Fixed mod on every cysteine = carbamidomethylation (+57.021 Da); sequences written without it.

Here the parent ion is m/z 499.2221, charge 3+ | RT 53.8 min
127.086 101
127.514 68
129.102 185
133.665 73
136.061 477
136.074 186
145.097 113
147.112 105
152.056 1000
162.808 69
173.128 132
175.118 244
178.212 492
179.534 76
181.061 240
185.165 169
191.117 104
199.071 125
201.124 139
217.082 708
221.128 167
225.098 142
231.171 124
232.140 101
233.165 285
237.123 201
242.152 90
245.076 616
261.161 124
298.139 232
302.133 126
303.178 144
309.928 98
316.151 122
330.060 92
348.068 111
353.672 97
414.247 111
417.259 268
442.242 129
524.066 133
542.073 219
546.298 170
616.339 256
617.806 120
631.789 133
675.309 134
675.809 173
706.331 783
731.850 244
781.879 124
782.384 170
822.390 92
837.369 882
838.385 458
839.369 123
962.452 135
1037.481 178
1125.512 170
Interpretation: DEVDSLMCEK(gg)R (0.99)
Modified residues: a diglycine remnant of ubiquitin on K10; Elemental formula: C58H98N18O24S2; Matched intensity: 33%; Bond coverage: 7 of 10; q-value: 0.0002; Protein's organism: Homo sapiens; Residues whose order the peaks leave open: D1-E2, V3-D4, S5-L6
Peak assignments: 175.12 -> y1; 217.08 -> a2; 245.08 -> b2; 302.13 -> internal VDS; 316.15 -> a3; 353.67 -> y4^2; 417.26 -> y2; 546.30 -> y3; 706.33 -> y4; 837.37 -> y5; 1037.48 -> y7

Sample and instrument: The origin of the sample is Homo sapiens. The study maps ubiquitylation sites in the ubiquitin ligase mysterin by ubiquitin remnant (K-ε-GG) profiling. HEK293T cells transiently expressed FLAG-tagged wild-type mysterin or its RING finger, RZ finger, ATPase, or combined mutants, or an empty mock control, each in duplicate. Sample details: strain: HEK293T; material: cells; genotype: mysterin RZ finger mutant (H4509A) overexpression; extract: K-ε-GG ubiquitin remnant peptide enrichment. Digestion of the proteins employed trypsin. Peptides were fragmented with HCD and the spectra were recorded on Orbitrap Fusion Lumos.